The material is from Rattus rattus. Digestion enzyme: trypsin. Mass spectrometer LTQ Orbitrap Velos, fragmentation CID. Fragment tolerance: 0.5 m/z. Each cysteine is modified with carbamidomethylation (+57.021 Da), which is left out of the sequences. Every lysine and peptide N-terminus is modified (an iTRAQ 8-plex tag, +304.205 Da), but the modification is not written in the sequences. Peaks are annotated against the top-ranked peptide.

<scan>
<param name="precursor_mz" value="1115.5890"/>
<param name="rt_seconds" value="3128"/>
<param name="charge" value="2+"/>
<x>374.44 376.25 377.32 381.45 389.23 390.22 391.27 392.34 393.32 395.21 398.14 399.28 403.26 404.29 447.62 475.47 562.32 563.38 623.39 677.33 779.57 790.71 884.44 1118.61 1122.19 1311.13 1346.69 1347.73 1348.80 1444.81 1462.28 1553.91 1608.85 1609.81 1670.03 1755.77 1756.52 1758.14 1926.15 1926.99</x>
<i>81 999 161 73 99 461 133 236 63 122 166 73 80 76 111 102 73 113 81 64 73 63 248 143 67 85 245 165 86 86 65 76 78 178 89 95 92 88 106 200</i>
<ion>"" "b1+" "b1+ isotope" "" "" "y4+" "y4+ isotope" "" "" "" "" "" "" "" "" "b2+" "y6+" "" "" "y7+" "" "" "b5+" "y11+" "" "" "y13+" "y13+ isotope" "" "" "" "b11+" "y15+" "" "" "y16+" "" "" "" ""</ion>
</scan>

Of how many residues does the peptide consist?
18 residues in total.

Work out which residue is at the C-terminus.
Arginine, R.

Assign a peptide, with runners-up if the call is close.
  AVFFDLDNTLIDTAGASR, probability 0.99

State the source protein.
N-acylneuraminate-9-phosphatase (Nanp, Q5M969, Rattus norvegicus), residues 8 to 25.

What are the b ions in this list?
b1, b2, b5 and b11.

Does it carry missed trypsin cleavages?
Missed sites: 0.

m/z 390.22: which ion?
That's y4+ at m/z 390.22, in other words the last 4 residues (GASR), charge 1+.